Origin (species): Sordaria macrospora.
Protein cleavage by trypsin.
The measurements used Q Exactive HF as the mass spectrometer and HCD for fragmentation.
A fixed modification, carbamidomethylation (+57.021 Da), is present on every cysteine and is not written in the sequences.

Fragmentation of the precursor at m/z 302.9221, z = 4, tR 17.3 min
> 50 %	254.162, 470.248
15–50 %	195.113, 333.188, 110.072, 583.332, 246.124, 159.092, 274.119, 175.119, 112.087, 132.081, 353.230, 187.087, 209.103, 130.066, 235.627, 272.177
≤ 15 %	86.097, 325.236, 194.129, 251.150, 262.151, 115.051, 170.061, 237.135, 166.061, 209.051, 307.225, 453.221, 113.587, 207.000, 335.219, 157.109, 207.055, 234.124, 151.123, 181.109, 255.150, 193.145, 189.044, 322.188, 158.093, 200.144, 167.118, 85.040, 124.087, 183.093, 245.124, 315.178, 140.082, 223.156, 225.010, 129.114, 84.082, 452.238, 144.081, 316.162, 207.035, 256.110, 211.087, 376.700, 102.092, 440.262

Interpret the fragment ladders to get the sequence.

The precursor is at m/z 302.9221, its charge is 4+, and its neutral mass is 1207.659 Da.

The y series goes from the C-terminus, and its starting value is water plus a proton (19.018):
y1 175.119: +156.101 = R
y2 262.151: +87.032 = S
y3 333.188: +71.037 = A
y4 470.248: +137.060 = H
y5 583.332: +113.084 = L/I
Step from the last y ion to MH+: 625.33 = a gap, left open

Stepping through the b ions from the N-terminus, beginning from a proton (1.007):
b2 254.162: +253.155 = perhaps P + R (order unknown)
b3 353.230: +99.068 = V
b4 440.262: +87.032 = S

Given the precursor mass, the b ion at 440.262 and the y ion at 583.332 break bonds that are 186.08 apart: W

Putting the steps together: [gap 253.155]VSWLHASR. This is not a full sequence. I and L are not distinguished.

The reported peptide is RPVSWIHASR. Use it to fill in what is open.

RP weighs 253.154, for the gap of 253.155.
Total: 1207.657 Da calculated, 1207.659 Da from the precursor.

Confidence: secure
Interpreted peaks: 175.119 y1 +R, 262.151 y2 +S, 333.188 y3 +A, 470.248 y4 +H, 235.627 y4^2+, 583.332 y5 +I, 195.113 y5^3+, 254.162 b2 +RP, 353.230 b3 +V, 440.262 b4 +S, 157.109 y1-18, 158.093 y1-17, 245.124 y2-17, 315.178 y3-18, 316.162 y3-17, 452.238 y4-18, 453.221 y4-17, 376.700 y6-17^2+, 237.135 b2-17, 335.219 b3-18, 129.114 a1, 325.236 a3, 181.109 int. HA-28, 209.103 int. HA, 223.156 int. IH-28, 246.124 int. SW-28, 251.150 int. IH, 256.110 int. SW-18, 274.119 int. SW, 322.188 int. IHA, 86.097 Imm-L/I, 110.072 Imm-H, 112.087 Imm-R-17, 159.092 Imm-W